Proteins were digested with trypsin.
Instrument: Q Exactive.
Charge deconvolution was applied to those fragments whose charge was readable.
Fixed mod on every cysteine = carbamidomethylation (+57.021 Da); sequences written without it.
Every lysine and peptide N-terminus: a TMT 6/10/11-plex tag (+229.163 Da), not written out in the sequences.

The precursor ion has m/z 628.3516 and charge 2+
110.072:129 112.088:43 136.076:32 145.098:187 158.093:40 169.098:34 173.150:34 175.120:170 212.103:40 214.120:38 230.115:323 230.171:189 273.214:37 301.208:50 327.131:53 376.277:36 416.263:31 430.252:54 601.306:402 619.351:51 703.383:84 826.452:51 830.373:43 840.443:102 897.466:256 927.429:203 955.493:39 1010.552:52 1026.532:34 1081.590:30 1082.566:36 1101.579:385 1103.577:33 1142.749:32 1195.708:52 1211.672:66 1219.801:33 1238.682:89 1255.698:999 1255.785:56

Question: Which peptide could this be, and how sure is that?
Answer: AEATTHGIAR
Est. probability: 99%

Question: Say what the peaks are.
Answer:
110.072	H immonium
112.088	R-NH3 immonium
158.093	y1-NH3
175.120	y1
230.171	intact tag
273.214	a1
301.208	b1
416.263	y4
430.252	b2
619.351	parent-H2O++
703.383	b5
826.452	y8
840.443	b6
897.466	b7
955.493	y9
1010.552	b8
1081.590	b9
1255.698	parent

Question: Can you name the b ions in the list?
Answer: b1, b2, b5, b6, b7, b8 and b9.